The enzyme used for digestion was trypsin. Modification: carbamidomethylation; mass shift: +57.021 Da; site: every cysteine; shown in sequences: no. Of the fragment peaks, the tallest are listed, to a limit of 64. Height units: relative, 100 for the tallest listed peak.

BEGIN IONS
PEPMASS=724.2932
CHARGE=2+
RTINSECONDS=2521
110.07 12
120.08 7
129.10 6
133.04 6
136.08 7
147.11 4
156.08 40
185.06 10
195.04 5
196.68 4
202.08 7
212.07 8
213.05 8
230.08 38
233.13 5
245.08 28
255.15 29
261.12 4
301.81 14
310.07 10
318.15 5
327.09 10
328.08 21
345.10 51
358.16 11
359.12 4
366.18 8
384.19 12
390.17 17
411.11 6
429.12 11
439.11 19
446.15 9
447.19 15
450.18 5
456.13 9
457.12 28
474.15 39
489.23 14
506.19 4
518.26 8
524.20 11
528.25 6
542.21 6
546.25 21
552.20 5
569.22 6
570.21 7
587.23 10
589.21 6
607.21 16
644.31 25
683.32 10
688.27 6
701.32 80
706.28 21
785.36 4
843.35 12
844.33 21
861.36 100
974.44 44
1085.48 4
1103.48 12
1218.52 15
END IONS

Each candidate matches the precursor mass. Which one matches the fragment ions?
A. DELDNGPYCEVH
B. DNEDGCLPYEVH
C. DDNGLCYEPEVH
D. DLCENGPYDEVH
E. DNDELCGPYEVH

E; DNDELCGPYEVH. The b and y ion matches total 7 for A, 9 for B, 5 for C, 3 for D and 13 for E.

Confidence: 0.99
Peaks accounted for: {"y7": 861.36, "y6": 701.32, "b3": 345.10, "y8": 974.44, "y1": 156.08, "b4": 474.15, "b2": 230.08, "y2": 255.15, "b4-17": 457.12, "int DE": 245.08, "y5": 644.31, "b3-17": 328.08, "int PYE": 390.17, "int GPYE": 447.19, "y10": 1218.52, "int PYEV": 489.23, "y3": 384.19, "Imm-H": 110.07, "y9": 1103.48, "y7-18": 843.35, "int DEL": 358.16, "b5": 587.23, "b3-18": 327.09, "y6-18": 683.32, "a4": 446.15, "b4-18": 456.13, "b2-17": 213.05, "b2-18": 212.07, "y3-18": 366.18, "a2": 202.08, "Imm-Y": 136.08, "b5-17": 570.21, "Imm-C(cam)": 133.04, "b5-18": 569.22, "int GPY": 318.15, "int PY-28": 233.13, "int NDE": 359.12, "int PY": 261.12, "y9-18": 1085.48}